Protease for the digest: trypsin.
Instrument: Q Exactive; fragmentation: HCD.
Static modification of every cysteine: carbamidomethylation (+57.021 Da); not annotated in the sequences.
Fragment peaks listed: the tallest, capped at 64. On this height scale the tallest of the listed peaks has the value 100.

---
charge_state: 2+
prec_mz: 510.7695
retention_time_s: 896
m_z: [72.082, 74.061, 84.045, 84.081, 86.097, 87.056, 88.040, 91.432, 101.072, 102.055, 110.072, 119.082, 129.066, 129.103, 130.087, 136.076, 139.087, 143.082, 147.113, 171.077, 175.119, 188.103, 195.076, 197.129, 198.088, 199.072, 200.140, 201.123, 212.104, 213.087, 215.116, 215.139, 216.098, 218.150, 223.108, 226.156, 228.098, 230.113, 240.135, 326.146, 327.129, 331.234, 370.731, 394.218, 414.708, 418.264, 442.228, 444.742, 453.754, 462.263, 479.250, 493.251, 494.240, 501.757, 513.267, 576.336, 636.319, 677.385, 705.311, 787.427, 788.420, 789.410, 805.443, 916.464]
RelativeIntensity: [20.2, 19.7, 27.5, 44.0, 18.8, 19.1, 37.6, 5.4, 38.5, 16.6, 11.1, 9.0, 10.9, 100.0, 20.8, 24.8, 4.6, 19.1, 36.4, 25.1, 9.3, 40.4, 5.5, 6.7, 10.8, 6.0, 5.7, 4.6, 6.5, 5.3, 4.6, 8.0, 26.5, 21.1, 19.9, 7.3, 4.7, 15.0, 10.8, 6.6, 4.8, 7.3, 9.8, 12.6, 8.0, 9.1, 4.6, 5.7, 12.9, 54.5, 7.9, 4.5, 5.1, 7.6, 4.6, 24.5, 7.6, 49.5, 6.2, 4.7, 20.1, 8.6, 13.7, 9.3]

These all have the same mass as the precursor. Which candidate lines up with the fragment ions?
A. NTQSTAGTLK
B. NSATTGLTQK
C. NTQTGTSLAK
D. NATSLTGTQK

C (NTQTGTSLAK). Count of matched b and y ions: 6 for A, 2 for B, 9 for C and 2 for D.

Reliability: very high
Assigned peaks: 129.103 y_1-H2O; 677.385 y_7; 84.081 imm K-NH3; 188.103 a_2; 101.072 imm Q; 147.113 y_1; 84.045 imm Q-NH3; 216.098 b_2; 576.336 y_6; 218.150 y_2; 130.087 y_1-NH3; 788.420 y_8-NH3; 74.061 imm T; 87.056 a_1; 86.097 imm L/I; 805.443 y_8; 453.754 y_9(2+); 394.218 y_8-H2O(2+); 198.088 b_2-H2O; 418.264 y_4; 331.234 y_3; 326.146 b_3-H2O; 199.072 b_2-NH3; 200.140 y_2-H2O; 444.742 y_9-H2O(2+); 327.129 b_3-NH3; 787.427 y_8-H2O; 201.123 y_2-NH3